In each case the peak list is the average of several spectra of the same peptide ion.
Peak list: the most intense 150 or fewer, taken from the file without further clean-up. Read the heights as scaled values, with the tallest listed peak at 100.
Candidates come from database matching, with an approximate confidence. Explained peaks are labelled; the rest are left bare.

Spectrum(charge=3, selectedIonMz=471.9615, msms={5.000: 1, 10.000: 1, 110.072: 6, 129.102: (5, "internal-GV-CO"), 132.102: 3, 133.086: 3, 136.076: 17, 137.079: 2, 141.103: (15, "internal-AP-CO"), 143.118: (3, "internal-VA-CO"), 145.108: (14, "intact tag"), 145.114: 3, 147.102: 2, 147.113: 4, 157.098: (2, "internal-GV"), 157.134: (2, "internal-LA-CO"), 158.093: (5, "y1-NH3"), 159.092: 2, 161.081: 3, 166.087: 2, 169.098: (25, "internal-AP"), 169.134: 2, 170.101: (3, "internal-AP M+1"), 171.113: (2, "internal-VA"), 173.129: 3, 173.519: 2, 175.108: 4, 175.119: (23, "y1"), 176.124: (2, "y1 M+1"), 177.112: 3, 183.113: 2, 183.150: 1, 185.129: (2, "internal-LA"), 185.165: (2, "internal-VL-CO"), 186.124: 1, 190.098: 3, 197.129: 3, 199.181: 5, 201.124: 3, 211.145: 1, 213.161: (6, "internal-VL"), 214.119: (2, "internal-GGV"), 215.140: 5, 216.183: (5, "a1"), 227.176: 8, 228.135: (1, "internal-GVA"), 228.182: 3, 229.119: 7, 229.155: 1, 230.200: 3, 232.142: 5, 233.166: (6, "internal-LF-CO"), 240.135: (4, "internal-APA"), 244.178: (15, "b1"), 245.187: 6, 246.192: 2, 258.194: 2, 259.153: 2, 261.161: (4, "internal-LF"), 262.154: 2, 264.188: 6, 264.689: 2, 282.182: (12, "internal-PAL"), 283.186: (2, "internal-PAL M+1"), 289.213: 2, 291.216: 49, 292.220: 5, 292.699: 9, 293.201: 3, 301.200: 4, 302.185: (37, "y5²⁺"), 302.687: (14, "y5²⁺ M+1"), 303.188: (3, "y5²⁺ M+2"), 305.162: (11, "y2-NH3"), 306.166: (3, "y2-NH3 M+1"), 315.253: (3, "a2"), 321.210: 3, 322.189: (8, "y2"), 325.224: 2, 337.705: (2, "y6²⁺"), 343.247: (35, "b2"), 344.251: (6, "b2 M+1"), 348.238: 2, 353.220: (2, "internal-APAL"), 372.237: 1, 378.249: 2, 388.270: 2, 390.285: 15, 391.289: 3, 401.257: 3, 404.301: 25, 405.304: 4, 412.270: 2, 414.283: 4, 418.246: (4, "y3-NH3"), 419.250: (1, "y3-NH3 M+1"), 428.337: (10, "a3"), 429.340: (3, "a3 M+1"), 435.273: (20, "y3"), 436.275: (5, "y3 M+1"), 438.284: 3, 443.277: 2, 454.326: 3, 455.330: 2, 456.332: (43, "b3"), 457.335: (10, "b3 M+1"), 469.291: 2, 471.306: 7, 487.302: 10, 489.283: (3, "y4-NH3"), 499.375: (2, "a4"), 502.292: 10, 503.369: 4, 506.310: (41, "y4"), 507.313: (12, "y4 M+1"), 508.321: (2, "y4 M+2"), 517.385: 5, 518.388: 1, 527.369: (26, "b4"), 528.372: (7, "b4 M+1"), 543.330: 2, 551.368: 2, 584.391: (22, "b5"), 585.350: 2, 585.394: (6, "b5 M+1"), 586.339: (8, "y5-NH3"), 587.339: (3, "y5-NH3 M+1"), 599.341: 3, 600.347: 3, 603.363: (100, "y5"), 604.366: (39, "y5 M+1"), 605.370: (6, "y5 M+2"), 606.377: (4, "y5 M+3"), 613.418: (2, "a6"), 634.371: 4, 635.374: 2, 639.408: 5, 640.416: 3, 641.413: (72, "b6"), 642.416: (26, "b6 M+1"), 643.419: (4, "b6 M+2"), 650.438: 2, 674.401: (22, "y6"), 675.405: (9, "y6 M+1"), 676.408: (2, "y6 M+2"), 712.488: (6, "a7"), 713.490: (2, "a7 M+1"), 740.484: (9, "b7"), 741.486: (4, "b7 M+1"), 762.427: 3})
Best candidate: [+144.1021]-VVLAGGVAPALFR
Chance of being right: 99%
PTMs: an iTRAQ 4-plex tag on the N-terminus; Calculated mass: 1412.8626 Da; Bonds covered: 12 of 12

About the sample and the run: Species sampled: Plasmodium falciparum. Fragmentation = HCD.